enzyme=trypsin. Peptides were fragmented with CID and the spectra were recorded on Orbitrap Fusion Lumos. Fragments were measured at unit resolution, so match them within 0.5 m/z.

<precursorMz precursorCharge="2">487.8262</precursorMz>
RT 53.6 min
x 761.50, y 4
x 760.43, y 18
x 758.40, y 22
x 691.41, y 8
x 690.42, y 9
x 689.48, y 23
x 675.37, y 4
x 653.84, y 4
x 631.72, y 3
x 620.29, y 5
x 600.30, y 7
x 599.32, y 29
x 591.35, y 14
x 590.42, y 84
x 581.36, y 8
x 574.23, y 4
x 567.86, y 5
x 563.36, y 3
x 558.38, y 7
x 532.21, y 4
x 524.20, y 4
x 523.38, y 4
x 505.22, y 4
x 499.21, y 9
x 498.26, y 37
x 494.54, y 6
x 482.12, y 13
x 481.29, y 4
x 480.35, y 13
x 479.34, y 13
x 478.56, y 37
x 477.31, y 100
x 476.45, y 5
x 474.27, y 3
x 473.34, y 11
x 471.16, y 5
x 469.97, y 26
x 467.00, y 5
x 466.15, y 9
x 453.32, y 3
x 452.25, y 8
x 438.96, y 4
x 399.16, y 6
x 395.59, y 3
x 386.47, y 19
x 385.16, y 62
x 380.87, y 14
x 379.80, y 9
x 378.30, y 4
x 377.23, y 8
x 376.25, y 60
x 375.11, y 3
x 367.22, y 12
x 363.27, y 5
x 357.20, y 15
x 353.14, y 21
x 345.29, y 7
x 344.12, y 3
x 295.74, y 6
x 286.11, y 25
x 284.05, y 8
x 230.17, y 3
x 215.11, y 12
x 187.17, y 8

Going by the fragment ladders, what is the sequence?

Neutral mass 973.638 Da (precursor m/z 487.8262, 2+).

Starting from water plus a proton (19.018), the y series reads from the C-terminus:
y1 376.25: +357.23 = K(+229.16)
y2 477.31: +101.06 = T
y3 590.42: +113.11 = L/I
y4 689.48: +99.06 = V
y5 760.43: +70.95 = A
Step from the last y ion to MH+: 214.22 = a gap (could be D + V, or L/I + T, in either order)

Reading from the N-terminal end, the b series starts at a proton (1.007):
b2 215.11: +214.10 = a gap (could be D + V, or L/I + T, in either order)
b3 286.11: +71.00 = A
b4 385.16: +99.05 = V
b5 498.26: +113.10 = L/I
b6 599.32: +101.06 = T
MH+ minus water minus the last b ion: 357.31 = K(+229.16)

Reading, N- to C-terminus: [214.10 Da]AVLTK[TMT6plex] (unresolved stretches are given as masses). L stands for leucine or isoleucine, which have the same mass.

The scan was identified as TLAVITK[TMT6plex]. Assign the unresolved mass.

Gap 214.10 -> TL (214.132)
Its calculated mass is 973.637 Da, and the precursor gives 973.638.

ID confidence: very strong, 98%
What each peak is: 477.31 y2+, 590.42 y3+, 385.16 b4+, 376.25 y1+, 498.26 b5+, 599.32 b6+, 286.11 b3+, 689.48 y4+, 760.43 y5+, 357.20 a4+, 380.87 y5++, 591.35 y3+ 13C, 480.35 b5-H2O+, 215.11 b2+, 367.22 b4-H2O+, 690.42 y4+ 13C, 499.21 b5+ 13C, 581.36 b6-H2O+, 187.17 a2+, 377.23 y1+ 13C, 600.30 b6+ 13C, 761.50 y5+ 13C, 481.29 b5-H2O+ 13C